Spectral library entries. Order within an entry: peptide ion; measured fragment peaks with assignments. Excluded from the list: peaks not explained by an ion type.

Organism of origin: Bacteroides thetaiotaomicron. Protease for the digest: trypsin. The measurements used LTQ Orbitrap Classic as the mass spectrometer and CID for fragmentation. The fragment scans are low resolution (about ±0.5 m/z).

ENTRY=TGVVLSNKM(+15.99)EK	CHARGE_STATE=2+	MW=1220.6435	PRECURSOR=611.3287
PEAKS
329.35; 8% = a4 / 357.19; 13% = b4 / 423.26; 17% = y3 / 424.36; 6% = y3 M+1 / 433.48; 15% = y7²⁺
442.36; 9% = a5 / 452.40; 8% = b5-H2O / 470.47; 12% = b5 / 482.99; 87% = y8²⁺ / 532.57; 28% = y9²⁺
551.43; 10% = y4 / 557.37; 7% = b6 / 561.06; 13% = y10²⁺ / 602.61; 83% = precursor-H2O²⁺ / 665.42; 16% = y5
734.45; 8% = y6-H2O / 752.42; 100% = y6 / 753.53; 21% = y6 M+1 / 865.47; 78% = y7 / 866.55; 24% = y7 M+1
964.62; 26% = y8 / 965.72; 15% = y8 M+1 / 1075.60; 14% = b10 / 1076.65; 5% = b10 M+1
Match confidence: almost certain, 99%

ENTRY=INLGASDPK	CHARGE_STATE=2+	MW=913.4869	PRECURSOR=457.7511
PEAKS
211.21; 5% = b2-NH3 / 226.26; 9% = y2-H2O / 228.14; 29% = b2 / 244.22; 71% = y2 / 313.21; 3% = a3
341.18; 25% = b3 / 359.18; 4% = y3 / 381.20; 5% = b4-NH3 / 398.26; 2% = b4 / 401.35; 11% = y8²⁺
446.16; 22% = y4 / 449.11; 64% = precursor-H2O²⁺ / 469.36; 4% = b5 / 517.38; 14% = y5 / 574.35; 70% = y6
575.37; 3% = y6 M+1 / 653.41; 10% = b7-H2O / 654.31; 19% = b7-NH3 / 671.29; 100% = b7 / 672.44; 6% = b7 M+1
687.45; 95% = y7 / 688.50; 4% = y7 M+1 / 801.46; 11% = y8
Match confidence: almost certain, 99%

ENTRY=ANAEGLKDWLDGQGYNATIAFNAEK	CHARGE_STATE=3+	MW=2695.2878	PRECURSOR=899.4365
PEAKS
347.26; 6% = y3 / 461.31; 25% = y4 / 556.29; 6% = b6 / 607.48; 6% = b11²⁺ / 608.42; 38% = y5
609.36; 6% = y5 M+1 / 679.42; 100% = y6 / 680.39; 19% = y6 M+1 / 684.40; 7% = b7 / 700.09; 24% = b13²⁺
728.44; 11% = b14²⁺ / 742.58; 19% = y14²⁺ / 792.49; 42% = y7 / 793.56; 7% = y7 M+1 / 809.92; 27% = b15²⁺
856.56; 10% = y16²⁺ / 866.92; 21% = b16²⁺ / 949.75; 7% = y17²⁺ / 953.13; 33% = b18²⁺ / 964.62; 24% = y9
965.55; 7% = y9 M+1 / 985.59; 10% = b9 / 1000.53; 31% = b19-H2O²⁺ / 1009.81; 66% = b19²⁺ / 1045.26; 38% = b20²⁺
1060.54; 8% = y10-H2O / 1071.38; 13% = y19²⁺ / 1078.56; 40% = y10 / 1079.66; 12% = y10 M+1 / 1098.58; 23% = b10
1099.55; 6% = b10 M+1 / 1118.53; 25% = b21²⁺ or y20-H2O²⁺ / 1156.34; 13% = y21²⁺ / 1175.82; 19% = b22²⁺ / 1211.36; 17% = b23²⁺
1213.57; 23% = b11 / 1214.60; 8% = b11 M+1 / 1241.72; 5% = y11 / 1256.09; 5% = y23²⁺ / 1270.52; 6% = b12
1275.55; 16% = b24²⁺ / 1298.61; 26% = y12 / 1299.68; 13% = y12 M+1 / 1398.66; 14% = b13 / 1399.84; 5% = b13 M+1
Match confidence: almost certain, 99%

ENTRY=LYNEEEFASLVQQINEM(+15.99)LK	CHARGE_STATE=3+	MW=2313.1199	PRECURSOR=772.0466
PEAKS
407.29; 19% = y3 / 446.51; 10% = y7²⁺ / 510.56; 23% = y8²⁺ / 518.36; 11% = y4-H2O / 520.31; 6% = b4
536.38; 33% = y4 / 537.46; 9% = y4 M+1 / 559.83; 9% = y9²⁺ / 589.83; 30% = b10-H2O²⁺ / 598.69; 7% = b10²⁺
616.62; 13% = y10²⁺ / 648.24; 46% = b11²⁺ / 650.39; 99% = y5 / 651.41; 27% = y5 M+1 / 659.87; 14% = y11²⁺
695.37; 10% = y12²⁺ / 703.33; 7% = b12-H2O²⁺ / 745.43; 10% = y6-H2O / 746.44; 10% = y6-NH3 / 763.50; 52% = y6
764.49; 12% = y6 M+1 / 776.66; 7% = b13²⁺ / 778.22; 12% = b6 / 833.18; 96% = b14²⁺ / 889.86; 8% = b15²⁺
891.59; 51% = y7 / 892.56; 14% = y7 M+1 / 908.44; 13% = b7-NH3 / 925.28; 22% = b7 / 926.46; 11% = b7 M+1
954.65; 24% = b16²⁺ / 979.41; 10% = b8-NH3 / 996.38; 46% = b8 / 997.34; 19% = b8 M+1 / 1019.54; 100% = y8
1020.48; 33% = y8 M+1 / 1027.89; 20% = b17²⁺ / 1083.46; 21% = b9 / 1084.39; 36% = b18²⁺ / 1101.18; 6% = y18²⁺
1118.58; 12% = y9 / 1196.45; 36% = b10 / 1197.57; 17% = b10 M+1 / 1295.49; 43% = b11 / 1296.53; 22% = b11 M+1
1664.77; 6% = b14
Match confidence: almost certain, 99%